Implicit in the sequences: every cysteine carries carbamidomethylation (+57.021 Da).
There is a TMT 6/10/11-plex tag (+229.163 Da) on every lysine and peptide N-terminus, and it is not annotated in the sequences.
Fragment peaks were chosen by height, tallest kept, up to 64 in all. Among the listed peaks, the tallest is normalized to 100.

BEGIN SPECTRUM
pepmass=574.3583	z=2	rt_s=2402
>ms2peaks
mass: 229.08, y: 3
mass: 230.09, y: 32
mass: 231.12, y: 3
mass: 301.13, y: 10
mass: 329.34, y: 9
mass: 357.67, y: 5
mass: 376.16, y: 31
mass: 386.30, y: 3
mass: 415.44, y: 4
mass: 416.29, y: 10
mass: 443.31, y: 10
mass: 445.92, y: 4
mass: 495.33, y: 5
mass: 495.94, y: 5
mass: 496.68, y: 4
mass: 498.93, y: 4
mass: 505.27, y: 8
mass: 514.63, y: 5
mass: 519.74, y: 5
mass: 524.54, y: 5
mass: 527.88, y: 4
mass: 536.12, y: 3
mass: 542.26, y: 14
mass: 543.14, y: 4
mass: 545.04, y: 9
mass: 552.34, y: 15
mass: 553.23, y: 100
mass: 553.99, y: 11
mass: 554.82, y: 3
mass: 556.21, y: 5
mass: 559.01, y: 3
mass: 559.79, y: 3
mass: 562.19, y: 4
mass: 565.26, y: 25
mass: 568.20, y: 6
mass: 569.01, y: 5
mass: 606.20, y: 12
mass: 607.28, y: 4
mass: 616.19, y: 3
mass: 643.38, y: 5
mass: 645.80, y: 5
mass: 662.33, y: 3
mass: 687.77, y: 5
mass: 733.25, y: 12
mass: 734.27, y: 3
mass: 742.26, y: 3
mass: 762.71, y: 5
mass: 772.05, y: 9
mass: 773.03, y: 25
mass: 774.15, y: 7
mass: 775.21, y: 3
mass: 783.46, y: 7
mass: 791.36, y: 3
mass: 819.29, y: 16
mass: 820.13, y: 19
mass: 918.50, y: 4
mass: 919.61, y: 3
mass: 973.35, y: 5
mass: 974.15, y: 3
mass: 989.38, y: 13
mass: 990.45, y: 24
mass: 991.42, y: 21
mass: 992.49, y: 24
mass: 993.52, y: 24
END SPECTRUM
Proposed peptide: VGGVTEK
Conf.: high
Lower-ranked matches: none close
Calculated monoisotopic mass: 1146.7014 Da | Precursor mass error: +0.5 ppm | Cleavages seen: 6 of 6 | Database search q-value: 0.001 | Protein's organism: Mus musculus
Matched peaks:
- a1, 301.13
- b1, 329.34
- y1, 376.16
- b2, 386.30
- b3, 443.31
- y2, 505.27
- b4, 542.26
- b4 isotope, 543.14
- precursor-H2O^2, 565.26
- y3, 606.20
- y3 isotope, 607.28
- b5, 643.38
- y6, 819.29

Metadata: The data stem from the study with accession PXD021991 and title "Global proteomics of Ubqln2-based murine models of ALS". The study covers Homo sapiens and Mus musculus. Urea lysis, reduction/alkylation, methanol-chloroform precipitation, LysC/trypsin digestion, TMT10-plex labelling, basic-pH reversed-phase fractionation (12 fractions), nanoLC C18 with SPS-MS3 on an Orbitrap Fusion. Conditions of this sample: material: hippocampus; tmt channels: Ubqln2 knockout and wild type littermates mixed; method: TMT10-plex SPS-MS3, Orbitrap Fusion; fraction: 7. Proteins were subjected to digestion with trypsin. Fragmentation = CID. MS2 resolution: low (0.5 m/z tolerance).